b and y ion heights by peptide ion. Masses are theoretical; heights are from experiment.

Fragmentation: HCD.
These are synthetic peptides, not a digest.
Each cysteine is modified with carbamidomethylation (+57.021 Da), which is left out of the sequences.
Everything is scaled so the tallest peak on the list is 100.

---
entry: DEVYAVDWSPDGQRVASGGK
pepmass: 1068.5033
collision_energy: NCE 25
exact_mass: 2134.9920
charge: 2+
x: [147.113, 204.134, 245.077, 261.156, 344.145, 348.188, 419.225, 507.209, 518.293, 578.246, 672.836, 674.394, 677.314, 730.350, 779.884, 792.341, 815.403, 859.474, 896.934, 946.469, 974.501, 978.420, 995.451, 1010.990, 1065.452, 1071.554, 1158.586, 1277.532, 1344.666, 1459.692]
intensity: [4, 8, 30, 16, 63, 23, 14, 43, 5, 91, 40, 10, 69, 23, 28, 54, 45, 100, 71, 55, 5, 32, 7, 64, 35, 91, 62, 8, 59, 32]
ion: ["y1", "y2", "b2", "y3", "b3", "y4", "y5", "b4", "y6", "b5", "y13 2+", "y7", "b6", "y14 2+", "y15 2+", "b7", "y16 2+", "y9", "y17 2+", "y18 2+", "y10", "b8", "b19 2+", "y19 2+", "b9", "y11", "y12", "b11", "y13", "y14"]

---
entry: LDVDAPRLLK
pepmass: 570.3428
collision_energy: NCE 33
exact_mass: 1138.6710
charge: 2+
x: [147.113, 229.118, 260.197, 328.187, 349.240, 373.281, 406.753, 443.214, 456.287, 513.801, 529.382, 626.435, 697.472, 767.405, 812.499, 880.489, 911.567, 993.573, 1026.594]
intensity: [31, 62, 7, 5, 13, 3, 6, 10, 39, 21, 4, 63, 82, 4, 100, 13, 57, 10, 48]
ion: ["y1", "b2", "y2", "b3", "y6 2+", "y3", "y7 2+", "b4", "y8 2+", "y9 2+", "y4", "y5", "y6", "b7", "y7", "b8", "y8", "b9", "y9"]

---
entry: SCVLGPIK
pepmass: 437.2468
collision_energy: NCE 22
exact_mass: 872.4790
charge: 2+
x: [147.113, 248.070, 347.138, 357.250, 393.731, 414.271, 460.222, 517.244, 527.355, 626.424, 727.381, 786.454]
intensity: [9, 59, 29, 5, 13, 38, 7, 2, 57, 100, 4, 3]
ion: ["y1", "b2", "b3", "y3", "y7 2+", "y4", "b4", "b5", "y5", "y6", "b7", "y7"]

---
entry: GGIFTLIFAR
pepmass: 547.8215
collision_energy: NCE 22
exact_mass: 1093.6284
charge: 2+
x: [175.119, 228.134, 246.156, 375.203, 393.224, 476.250, 490.800, 506.309, 589.334, 619.393, 702.419, 720.440]
intensity: [3, 22, 7, 9, 62, 15, 7, 100, 24, 43, 15, 46]
ion: ["y1", "b3", "y2", "b4", "y3", "b5", "y8 2+", "y4", "b6", "y5", "b7", "y6"]